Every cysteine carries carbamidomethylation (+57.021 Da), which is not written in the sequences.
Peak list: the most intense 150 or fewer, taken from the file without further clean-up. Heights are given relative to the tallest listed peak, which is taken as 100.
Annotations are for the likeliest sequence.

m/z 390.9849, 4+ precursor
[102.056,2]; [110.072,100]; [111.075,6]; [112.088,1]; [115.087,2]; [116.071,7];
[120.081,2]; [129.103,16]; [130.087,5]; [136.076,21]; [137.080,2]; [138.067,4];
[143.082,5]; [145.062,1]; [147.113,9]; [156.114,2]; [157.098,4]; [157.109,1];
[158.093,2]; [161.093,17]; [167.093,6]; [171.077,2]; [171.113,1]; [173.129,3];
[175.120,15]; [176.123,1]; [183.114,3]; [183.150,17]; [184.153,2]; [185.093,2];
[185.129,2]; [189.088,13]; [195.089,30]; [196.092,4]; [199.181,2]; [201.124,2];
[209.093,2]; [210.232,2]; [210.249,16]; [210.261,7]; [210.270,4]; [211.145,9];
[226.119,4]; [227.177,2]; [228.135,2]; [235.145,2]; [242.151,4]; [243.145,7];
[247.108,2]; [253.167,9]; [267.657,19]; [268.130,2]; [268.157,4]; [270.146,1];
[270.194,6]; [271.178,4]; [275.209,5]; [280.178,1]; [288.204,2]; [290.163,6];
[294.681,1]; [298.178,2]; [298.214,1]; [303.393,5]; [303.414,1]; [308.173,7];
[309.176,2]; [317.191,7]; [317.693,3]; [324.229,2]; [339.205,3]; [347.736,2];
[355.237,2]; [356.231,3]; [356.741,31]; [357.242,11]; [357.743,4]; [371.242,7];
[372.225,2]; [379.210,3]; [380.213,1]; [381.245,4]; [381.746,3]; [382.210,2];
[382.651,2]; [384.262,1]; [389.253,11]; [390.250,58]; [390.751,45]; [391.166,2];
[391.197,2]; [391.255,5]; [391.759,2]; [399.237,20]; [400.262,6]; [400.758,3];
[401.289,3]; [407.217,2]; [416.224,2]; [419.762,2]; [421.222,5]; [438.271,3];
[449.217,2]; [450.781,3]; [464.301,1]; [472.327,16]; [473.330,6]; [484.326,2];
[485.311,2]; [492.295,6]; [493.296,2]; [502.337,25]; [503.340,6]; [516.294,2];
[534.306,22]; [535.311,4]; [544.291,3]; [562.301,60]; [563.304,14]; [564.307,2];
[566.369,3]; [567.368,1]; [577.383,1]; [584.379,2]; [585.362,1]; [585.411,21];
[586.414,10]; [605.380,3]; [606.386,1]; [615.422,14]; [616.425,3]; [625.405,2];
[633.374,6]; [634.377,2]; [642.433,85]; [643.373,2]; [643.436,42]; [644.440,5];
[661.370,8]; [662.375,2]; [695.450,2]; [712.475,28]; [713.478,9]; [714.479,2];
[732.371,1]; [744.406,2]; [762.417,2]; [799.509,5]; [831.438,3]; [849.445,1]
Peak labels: imm(E) 102.056, imm(R-17) 112.088, y_1-18 129.103, y_1-17 130.087, imm(Y) 136.076, imm(Y) isotope 137.080, y_1 147.113, b_2-17 253.167, b_2 270.194, y_2 275.209, internal-SPI 298.178, internal-PII 324.229, internal-INK 356.231, y_6^2 356.741, y_6^2 isotope 357.242, y_6^2 2nd isotope 357.743, a_3 371.242, y_3-17 372.225, b_3-17 382.210, y_3 389.253, b_3 399.237, b_7-18^2 416.224, internal-PIIN 438.271, internal-REY 449.217, y_8^2 450.781, y_4-18 484.326, y_4-17 485.311, y_4 502.337, y_4 isotope 503.340, a_4 534.306, a_4 isotope 535.311, b_4-18 544.291, b_4 562.301, b_4 isotope 563.304, b_4 2nd isotope 564.307, internal-PIINK 566.369, internal-PIINK isotope 567.368, y_5 615.422, y_5 isotope 616.425, a_5 633.374, a_5 isotope 634.377, b_5 661.370, b_5 isotope 662.375, y_6-17 695.450, y_6 712.475, y_6 isotope 713.478, y_6 2nd isotope 714.479, b_6-18 744.406, b_6 762.417, y_7 799.509, b_7-18 831.438, b_7 849.445
Ranked matches:
1. LREYVTSPIINKK (confidence 99%)
PTMs: none
Formula: C71H121N19O20
Monoisotopic mass: 1559.9035 Da
Precursor mass error: +4.5 ppm
Explained intensity: 36%
Bonds covered: 11 of 12
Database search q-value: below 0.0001
Measured neutral mass: 1559.910 Da
Order taken from the database: L1-R2
Apparently also in the isolation window: HGIALLR, 2+, precursor 390.25. Ions: y_1 175.120, b_2 195.089, y_2 288.204, b_3 308.173, b_4 379.210, y_3 401.289, y_4 472.327, b_5 492.295, y_5 585.411, b_6 605.380, y_6 642.433

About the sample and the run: Taxonomy: Drosophila melanogaster. Proteins were cut into peptides with trypsin. Note that fragmentation was by HCD.